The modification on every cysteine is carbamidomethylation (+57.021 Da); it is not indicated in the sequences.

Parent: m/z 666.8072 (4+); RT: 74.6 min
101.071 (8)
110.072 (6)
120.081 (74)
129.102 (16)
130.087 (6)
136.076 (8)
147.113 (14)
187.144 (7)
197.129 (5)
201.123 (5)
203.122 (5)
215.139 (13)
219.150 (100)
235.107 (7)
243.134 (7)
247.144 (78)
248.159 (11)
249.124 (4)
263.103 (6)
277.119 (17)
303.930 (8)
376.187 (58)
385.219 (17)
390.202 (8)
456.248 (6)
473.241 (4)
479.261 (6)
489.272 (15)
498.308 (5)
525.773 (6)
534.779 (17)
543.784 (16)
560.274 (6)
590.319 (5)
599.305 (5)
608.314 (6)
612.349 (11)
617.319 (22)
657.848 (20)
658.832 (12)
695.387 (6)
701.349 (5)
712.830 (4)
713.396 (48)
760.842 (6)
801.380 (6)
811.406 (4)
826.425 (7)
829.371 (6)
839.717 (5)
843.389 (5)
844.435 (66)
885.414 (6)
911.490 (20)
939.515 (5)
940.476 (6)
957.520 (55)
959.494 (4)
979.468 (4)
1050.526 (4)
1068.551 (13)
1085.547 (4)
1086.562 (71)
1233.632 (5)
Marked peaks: 101.071 (imm. Q), 120.081 (imm. F), 129.102 (y1-H2O), 130.087 (y1-NH3), 147.113 (y1), 235.107 (a2), 263.103 (b2), 590.319 (y5), 712.830 (y12^2), 760.842 (y13-H2O^2), 801.380 (y20^3), 839.717 (y21^3), 843.389 (y14^2), 979.468 (b8)
Best match: FDGW(+31.99)DKVVFNTM(+15.99)QSGQWGKEEK
ID confidence: long shot, 35%
Alternatives: none close
Measured neutral mass: 2663.200 Da

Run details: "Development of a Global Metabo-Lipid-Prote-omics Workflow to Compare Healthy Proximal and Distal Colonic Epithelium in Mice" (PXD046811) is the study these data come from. The sample was sourced from Mus musculus. Sample details: genotype: wild type; health: healthy. Cleaved with trypsin. Spectra from Q Exactive HF-X, fragmentation method HCD.